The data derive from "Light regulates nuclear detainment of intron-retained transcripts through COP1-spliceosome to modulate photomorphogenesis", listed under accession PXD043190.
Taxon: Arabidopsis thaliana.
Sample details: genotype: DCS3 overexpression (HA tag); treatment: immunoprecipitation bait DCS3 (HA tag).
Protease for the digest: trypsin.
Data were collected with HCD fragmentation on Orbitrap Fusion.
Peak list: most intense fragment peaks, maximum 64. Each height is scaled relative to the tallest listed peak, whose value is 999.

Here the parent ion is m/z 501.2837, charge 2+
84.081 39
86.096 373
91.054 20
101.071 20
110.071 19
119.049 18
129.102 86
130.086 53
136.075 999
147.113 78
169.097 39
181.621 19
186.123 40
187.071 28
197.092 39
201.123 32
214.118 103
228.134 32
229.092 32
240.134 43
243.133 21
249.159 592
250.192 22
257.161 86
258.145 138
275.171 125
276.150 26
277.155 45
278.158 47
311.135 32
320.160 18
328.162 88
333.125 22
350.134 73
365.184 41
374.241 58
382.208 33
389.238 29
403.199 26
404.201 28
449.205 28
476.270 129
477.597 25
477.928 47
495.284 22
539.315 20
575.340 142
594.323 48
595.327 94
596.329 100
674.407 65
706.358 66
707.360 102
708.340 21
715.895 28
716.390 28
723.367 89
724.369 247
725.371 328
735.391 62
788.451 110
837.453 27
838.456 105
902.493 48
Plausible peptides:
#1 VNNVVSIEK (99%)
Modifications: none | Formula: C43H76N12O15 | Monoisotopic mass: 1000.5553 Da | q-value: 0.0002 | Stretches of unproven order: I7-E8
Marked peaks:
imm(K-NH3)	84.081
imm(L/I)	86.096
y1-H2O+	129.102
y1-NH3+	130.086
y1+	147.113
a2+	186.123
b2-NH3+	197.092
b2+	214.118
y2-H2O+	258.145
b3-NH3+	311.135
b3+	328.162
y3+	389.238
y4+	476.270
y5+	575.340
y6+	674.407
y7+	788.451
b8-H2O+	837.453
y8+	902.493